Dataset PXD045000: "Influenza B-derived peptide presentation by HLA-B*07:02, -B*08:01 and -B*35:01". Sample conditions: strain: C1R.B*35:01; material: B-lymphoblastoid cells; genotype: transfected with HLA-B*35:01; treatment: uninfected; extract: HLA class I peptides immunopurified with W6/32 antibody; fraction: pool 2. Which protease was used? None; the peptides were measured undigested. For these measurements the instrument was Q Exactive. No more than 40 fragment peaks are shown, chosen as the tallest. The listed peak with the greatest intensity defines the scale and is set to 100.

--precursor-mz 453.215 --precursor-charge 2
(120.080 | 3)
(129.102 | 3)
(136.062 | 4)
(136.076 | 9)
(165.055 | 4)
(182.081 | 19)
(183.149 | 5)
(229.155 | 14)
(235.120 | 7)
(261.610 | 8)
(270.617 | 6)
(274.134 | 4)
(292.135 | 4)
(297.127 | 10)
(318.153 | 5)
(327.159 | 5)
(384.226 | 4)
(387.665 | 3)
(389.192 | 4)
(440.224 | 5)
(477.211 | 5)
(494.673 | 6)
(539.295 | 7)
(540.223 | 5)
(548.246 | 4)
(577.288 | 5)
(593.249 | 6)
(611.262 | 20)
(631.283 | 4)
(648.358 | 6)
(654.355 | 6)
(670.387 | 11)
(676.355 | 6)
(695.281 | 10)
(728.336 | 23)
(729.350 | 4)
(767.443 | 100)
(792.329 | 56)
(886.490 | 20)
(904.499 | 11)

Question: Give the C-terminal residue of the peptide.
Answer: That is tyrosine (Y).

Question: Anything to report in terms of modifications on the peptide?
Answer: Yes, as follows: oxidation on M3.

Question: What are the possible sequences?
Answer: LPM[Oxidation]AHSAY
Conf.: 99%

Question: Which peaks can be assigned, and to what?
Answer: 182.081 is y1; 477.211 is y4; 548.246 is y5; 695.281 is y6; 792.329 is y7; 327.159 is b6++; 631.283 is y6-CH4SO; 728.336 is y7-CH4SO; 387.665 is y7-H2O++; 318.153 is b6-H2O++; 183.149 is a2; 540.223 is PM[Oxidation]AHS internal; 611.262 is PM[Oxidation]AHSA internal; 136.076 is imm(Y)

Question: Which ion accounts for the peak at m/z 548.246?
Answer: The signal at m/z 548.246 is annotated y5: the last 5 residues (AHSAY), charge 1+.

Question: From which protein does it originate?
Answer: Nonsense-mediated mRNA decay factor SMG8 (SMG8, Q8ND04), residues 504 to 511.

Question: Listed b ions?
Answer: b6.